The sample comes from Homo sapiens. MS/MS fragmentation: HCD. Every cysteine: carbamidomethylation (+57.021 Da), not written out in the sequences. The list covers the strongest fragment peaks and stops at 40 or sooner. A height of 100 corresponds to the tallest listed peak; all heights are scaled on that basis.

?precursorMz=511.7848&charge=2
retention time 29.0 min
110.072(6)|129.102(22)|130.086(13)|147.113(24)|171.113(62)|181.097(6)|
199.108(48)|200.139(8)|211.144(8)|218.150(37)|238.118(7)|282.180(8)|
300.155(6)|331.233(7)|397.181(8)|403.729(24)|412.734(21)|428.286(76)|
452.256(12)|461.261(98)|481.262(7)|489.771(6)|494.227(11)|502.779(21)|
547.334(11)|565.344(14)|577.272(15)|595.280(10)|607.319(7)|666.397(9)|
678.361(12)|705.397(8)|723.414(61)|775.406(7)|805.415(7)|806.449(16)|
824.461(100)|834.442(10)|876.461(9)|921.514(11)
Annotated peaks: 824.461: y8, 461.261: y9++, 428.286: y4, 171.113: a2, 723.414: y7, 199.108: b2, 218.150: y2, 403.729: y8-H2O++, 147.113: y1, 129.102: y1-H2O, 502.779: precursor-H2O++, 412.734: y8++, 806.449: y8-H2O, 577.272: b6-H2O, 565.344: y5, 130.086: y1-NH3, 452.256: y9-H2O++, 921.514: y9, 595.280: b6, 876.461: b9, 666.397: y6, 200.139: y2-H2O, 282.180: internal PLA, 397.181: internal TGTH, 211.144: internal PL, 705.397: y7-H2O, 805.415: b8, 331.233: y3, 300.155: b3, 110.072: Imm-H, 181.097: b2-H2O
Peptide call: TPTGTHPLAK, 0.99
Modifications: none; Theoretical neutral mass: 1021.5556 Da; Error: -0.6 ppm; Explained intensity: 91%; Protein: Progranulin (GRN, P28799); Position in protein: 180-189; Protein's organism: Homo sapiens; Observed mass: 1021.555 Da; Stretches of unproven order: none